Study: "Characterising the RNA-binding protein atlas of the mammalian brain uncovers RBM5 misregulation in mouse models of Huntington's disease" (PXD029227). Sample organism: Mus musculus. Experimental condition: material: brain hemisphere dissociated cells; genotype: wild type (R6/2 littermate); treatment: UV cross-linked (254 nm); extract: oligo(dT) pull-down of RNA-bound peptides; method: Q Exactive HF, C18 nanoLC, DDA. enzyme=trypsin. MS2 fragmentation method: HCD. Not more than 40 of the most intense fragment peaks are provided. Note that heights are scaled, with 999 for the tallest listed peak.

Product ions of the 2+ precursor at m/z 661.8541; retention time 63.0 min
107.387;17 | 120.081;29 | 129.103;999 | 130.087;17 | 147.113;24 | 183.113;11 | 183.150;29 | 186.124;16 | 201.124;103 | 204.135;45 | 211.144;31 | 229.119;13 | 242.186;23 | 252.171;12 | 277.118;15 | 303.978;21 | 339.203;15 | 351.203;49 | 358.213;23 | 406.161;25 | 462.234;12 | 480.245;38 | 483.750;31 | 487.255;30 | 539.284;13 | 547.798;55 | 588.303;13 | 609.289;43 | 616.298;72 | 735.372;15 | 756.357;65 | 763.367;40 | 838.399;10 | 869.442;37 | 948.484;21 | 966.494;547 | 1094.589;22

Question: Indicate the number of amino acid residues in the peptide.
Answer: 11 amino acid residues.

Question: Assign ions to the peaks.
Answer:
ion	m/z
F immonium	120.081
y1-H2O	129.103
y1-NH3	130.087
y1	147.113
internal PL-CO	183.150
y2-H2O	186.124
a2	201.124
y2	204.135
internal PL	211.144
b2	229.119
internal LK	242.186
internal FE	277.118
b3-H2O	339.203
y3	351.203
internal PLF	358.213
internal FEE	406.161
y4-H2O	462.234
y4	480.245
y8 2+	483.750
internal PLFE	487.255
y9-NH3 2+	539.284
y9 2+	547.798
y5	609.289
internal PLFEE	616.298
y6	756.357
internal PLFEEF	763.367
y7	869.442
y8-H2O	948.484
y8	966.494
y9	1094.589

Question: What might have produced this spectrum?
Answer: DLKPLFEEFGK (confidence 0.99)

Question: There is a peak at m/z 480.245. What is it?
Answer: m/z 480.245 is labelled y4, which refers to the last 4 residues (EFGK), charge 1+.

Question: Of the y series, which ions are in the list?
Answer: y1, y2, y3, y4, y5, y6, y7, y8 and y9.

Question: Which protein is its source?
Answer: CUGBP Elav-like family member 4 (Celf4, Q7TSY6), residues 69 to 79.

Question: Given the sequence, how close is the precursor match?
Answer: The calculated value is m/z 661.8532, and the resulting error is +1.4 ppm.